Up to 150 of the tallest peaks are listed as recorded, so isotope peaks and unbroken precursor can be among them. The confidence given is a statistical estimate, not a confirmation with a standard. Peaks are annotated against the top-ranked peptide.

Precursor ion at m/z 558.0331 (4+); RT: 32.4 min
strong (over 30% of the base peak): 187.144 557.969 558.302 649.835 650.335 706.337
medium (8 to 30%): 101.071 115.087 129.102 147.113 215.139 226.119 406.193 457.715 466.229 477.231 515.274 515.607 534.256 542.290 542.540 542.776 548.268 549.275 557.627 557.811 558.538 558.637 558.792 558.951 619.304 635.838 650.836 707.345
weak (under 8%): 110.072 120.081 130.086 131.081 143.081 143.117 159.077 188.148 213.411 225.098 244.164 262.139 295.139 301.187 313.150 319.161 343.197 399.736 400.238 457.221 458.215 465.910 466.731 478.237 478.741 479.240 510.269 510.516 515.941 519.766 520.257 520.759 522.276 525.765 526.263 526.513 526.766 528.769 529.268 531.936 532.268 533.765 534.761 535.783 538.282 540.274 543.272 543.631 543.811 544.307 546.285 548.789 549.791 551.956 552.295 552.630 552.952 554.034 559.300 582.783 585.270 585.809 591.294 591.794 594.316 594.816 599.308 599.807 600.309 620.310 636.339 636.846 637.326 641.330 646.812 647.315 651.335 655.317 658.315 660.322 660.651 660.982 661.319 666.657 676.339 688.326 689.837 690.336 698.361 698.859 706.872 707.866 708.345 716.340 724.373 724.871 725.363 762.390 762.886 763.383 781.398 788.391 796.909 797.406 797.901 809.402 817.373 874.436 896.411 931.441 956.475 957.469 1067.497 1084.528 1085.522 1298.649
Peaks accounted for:
y1 147.113
y2 262.139
y3 319.161
y4 406.193
y5 477.231
y6 548.268
y7 619.304
y8 706.337
y10 931.441
y10^2+ 466.229
b2 215.139
b3 343.197
b11^2+ 585.809
b12 1298.649
b12^2+ 649.835
b13^2+ 698.361
b13^3+ 465.910
b14^2+ 762.390
y1-H2O 129.102
y1-NH3 130.086
y8-H2O 688.326
y9-NH3 817.373
y10-H2O^2+ 457.221
y10-NH3^2+ 457.715
b7-H2O 781.398
a2 187.144
int AA-CO 115.087
int AS-CO 131.081
int AA 143.081
int AS 159.077
int QP 226.119
int PQS-H2O 295.139
int PQS 313.150
int PQSAAA 526.263
imm(Q) 101.071
imm(H) 110.072
imm(F) 120.081
a2 isotope 188.148
y10-NH3^2+ isotope 458.215
y10^2+ isotope 466.731
y5 isotope 478.237
y5 2nd isotope 479.240
y6 isotope 549.275
y7 isotope 620.310
b12^2+ isotope 650.335
b12^2+ 2nd isotope 650.836
b12^2+ 3rd isotope 651.335
b13^2+ isotope 698.859
y8 isotope 707.345
y8 2nd isotope 708.345
b14^2+ isotope 762.886
b14^2+ 2nd isotope 763.383
Ranked matches:
1. TLQFTAHRASGQPQSAAASGDK [secure]
Formula: C93H149N31O33
Calculated mass: 2228.0934 Da
Error: +4.4 ppm
Share of listed intensity explained: 43%
Bond coverage: 13 of 21
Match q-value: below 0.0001
Source protein: ADP-ribosylation factor GTPase-activating protein 1 (Arfgap1, Q9EPJ9)
Location: 141-162

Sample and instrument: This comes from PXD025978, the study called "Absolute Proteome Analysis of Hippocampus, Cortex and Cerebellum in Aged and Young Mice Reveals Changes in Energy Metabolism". The sample was prepared from Mus musculus. Experimental condition: strain: C57BL/10J; extract: SDS lysate, MED FASP LysC and trypsin digest. Digestion: trypsin. For these measurements the instrument was Q Exactive HF and fragmentation was done by HCD.